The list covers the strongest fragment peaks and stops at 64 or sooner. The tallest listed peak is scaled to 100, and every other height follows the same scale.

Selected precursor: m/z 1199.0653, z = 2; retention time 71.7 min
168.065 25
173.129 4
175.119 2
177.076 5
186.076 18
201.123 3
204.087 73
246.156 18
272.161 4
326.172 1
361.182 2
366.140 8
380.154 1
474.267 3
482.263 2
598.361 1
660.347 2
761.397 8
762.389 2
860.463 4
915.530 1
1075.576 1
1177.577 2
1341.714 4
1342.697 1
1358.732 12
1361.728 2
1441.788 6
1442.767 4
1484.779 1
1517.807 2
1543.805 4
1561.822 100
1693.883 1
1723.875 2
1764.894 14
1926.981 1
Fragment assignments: 1561.822 = Y1+, 204.087 = oxonium HexNAc, 168.065 = oxonium HexNAc-2H2O, 246.156 = y2+, 186.076 = oxonium HexNAc-H2O, 1764.894 = Y2+, 1358.732 = Y0+, 761.397 = y6+, 366.140 = oxonium HexHexNAc, 272.161 = b3+, 173.129 = a2+, 860.463 = y7+, 474.267 = y4+, 201.123 = b2+, 660.347 = y5+, 175.119 = y1+, 482.263 = b5-NH3+, 361.182 = y3+, 598.361 = b6+
Sequences that fit:
- TVALNVTWIDAR, glycosylated (about 1038 Da of glycan, composition uncertain)	90%

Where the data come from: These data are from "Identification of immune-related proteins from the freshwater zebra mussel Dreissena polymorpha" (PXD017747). Material from Dreissena polymorpha was analysed. The peptides result from digestion with trypsin. Instrument used: Q Exactive HF.